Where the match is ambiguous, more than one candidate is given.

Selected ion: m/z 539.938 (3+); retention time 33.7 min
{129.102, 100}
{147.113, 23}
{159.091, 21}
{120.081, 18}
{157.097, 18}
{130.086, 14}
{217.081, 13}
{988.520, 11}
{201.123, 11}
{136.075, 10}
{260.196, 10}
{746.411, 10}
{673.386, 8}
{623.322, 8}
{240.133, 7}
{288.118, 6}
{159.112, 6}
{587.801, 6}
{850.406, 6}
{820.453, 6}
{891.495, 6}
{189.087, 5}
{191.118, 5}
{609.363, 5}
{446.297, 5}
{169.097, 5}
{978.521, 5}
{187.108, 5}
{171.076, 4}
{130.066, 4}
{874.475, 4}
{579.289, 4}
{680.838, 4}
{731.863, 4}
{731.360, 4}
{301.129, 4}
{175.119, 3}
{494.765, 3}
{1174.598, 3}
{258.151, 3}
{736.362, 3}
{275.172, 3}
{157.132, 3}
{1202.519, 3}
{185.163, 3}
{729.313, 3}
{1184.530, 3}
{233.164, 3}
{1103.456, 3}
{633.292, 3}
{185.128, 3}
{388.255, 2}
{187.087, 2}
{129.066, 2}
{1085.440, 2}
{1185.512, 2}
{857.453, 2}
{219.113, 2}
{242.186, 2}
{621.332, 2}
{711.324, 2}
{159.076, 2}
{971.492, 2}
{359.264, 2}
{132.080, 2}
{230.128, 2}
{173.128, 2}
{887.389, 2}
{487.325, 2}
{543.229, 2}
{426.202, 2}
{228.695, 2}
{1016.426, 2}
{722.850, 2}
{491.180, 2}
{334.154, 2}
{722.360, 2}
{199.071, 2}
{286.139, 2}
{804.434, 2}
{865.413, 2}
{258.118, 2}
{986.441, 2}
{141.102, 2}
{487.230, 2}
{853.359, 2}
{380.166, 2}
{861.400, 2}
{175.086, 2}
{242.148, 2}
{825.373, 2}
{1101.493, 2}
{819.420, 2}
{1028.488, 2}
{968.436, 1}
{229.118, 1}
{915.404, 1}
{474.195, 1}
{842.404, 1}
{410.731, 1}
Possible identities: {"GVTDAWNQHYSVIK": "99%"}
Formula: C73H108N20O22; Backbone bonds with an ion: 12 of 13; Observed mass: 1616.792 Da; Order taken from the database: G1-V2
Peak annotations:
mz,ion
129.102,a2
130.086,y1-17
136.075,imm(Y)
147.113,y1
157.097,b2
159.091,imm(W)
159.112,internal-SV-28
169.097,internal-SV-18
173.128,internal-VT-28
187.108,internal-SV
189.087,internal-TD-28
199.071,internal-TD-18
201.123,internal-VT
217.081,internal-TD
240.133,b3-18
242.186,y2-18
260.196,y2
288.118,internal-TDA
301.129,internal-WN
359.264,y3
380.166,internal-NQH
426.202,b5-18
446.297,y4
474.195,internal-TDAW
487.230,internal-HYSV
494.765,y8(2+)
543.229,internal-NQHY
579.289,y9-17(2+)
587.801,y9(2+)
609.363,y5
623.322,y10(2+)
680.838,y11(2+)
722.360,y12-18(2+)
722.850,y12-17(2+)
731.360,y12(2+)
731.863,y12(2+) 13C
746.411,y6
857.453,y7-17
874.475,y7
971.492,y8-17
988.520,y8
1174.598,y9

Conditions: Proteins were digested with trypsin. MS instrument: Q Exactive HF | fragmentation: HCD.